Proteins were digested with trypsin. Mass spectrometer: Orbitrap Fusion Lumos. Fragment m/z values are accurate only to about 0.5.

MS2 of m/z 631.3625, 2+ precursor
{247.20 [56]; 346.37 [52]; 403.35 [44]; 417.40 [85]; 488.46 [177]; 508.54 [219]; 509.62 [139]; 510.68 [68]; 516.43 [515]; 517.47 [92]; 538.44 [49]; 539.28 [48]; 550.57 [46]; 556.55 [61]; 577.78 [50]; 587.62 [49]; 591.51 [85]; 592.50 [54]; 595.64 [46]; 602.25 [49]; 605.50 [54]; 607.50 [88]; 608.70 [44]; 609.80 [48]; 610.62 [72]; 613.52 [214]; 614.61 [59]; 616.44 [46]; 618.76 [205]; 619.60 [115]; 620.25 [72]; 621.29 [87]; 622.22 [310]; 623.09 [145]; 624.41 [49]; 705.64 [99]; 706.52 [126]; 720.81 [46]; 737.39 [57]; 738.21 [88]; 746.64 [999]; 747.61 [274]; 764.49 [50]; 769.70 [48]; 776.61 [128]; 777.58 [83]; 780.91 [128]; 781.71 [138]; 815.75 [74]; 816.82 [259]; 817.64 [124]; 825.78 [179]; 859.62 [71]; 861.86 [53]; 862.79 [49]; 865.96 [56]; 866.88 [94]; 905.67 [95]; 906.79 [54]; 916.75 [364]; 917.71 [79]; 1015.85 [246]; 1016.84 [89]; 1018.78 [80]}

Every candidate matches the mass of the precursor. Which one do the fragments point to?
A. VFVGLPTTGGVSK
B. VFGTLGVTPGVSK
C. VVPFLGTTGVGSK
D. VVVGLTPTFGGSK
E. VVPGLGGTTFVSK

A fits best. Matching the b and y ions to the spectrum gives 11 for A, 3 for B, 4 for C, 0 for D and 0 for E.

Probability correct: 99%
Peak annotations:
247.20,b2
346.37,b3
403.35,b4
488.46,a5
508.54,y11^2+
516.43,b5
517.47,b5 13C
595.64,b6-18
613.52,b6
614.61,b6 13C
622.22,precursor-18^2+
746.64,y8
747.61,y8 13C
815.75,b8
859.62,y9
916.75,y10
917.71,y10 13C
1015.85,y11
1016.84,y11 13C